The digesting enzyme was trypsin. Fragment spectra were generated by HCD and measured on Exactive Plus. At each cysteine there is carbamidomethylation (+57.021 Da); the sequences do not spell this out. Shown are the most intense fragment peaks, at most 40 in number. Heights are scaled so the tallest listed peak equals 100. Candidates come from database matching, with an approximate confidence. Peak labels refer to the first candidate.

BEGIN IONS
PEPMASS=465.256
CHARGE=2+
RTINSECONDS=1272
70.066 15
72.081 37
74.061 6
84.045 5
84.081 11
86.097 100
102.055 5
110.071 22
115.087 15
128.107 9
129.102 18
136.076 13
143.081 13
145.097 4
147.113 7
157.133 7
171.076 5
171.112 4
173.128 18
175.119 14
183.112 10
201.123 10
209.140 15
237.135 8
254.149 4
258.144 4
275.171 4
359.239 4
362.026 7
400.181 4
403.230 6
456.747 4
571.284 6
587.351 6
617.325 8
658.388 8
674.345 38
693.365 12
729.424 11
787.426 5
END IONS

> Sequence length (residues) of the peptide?
10 residues long.

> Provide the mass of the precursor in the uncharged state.
The calculation (m/z − 1.00728) × 2 returns 928.497 Da.

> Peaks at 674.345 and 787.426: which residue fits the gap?
The distance between the peaks is 113.081, which fits the residue mass of leucine or isoleucine (L/I), 113.084.

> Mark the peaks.
imm(Q-NH3) (84.045), imm(K-NH3) (84.081), imm(L/I) (86.097), a(2) (115.087), y(1)-H2O (129.102), b(2) (143.081), y(1) (147.113), y(2)-NH3 (258.144), y(2) (275.171), precursor-NH3 2+ (456.747), y(6) (617.325), y(7) (674.345), y(8) (787.426)

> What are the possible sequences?
AAIGGGDLQK
How sure: 99%
Likely co-fragmented peptide: VTAAAINAAK (2+, m/z 465.27): b(2) (201.123), y(4) (403.230), y(6) (587.351), y(7) (658.388), y(8) (729.424)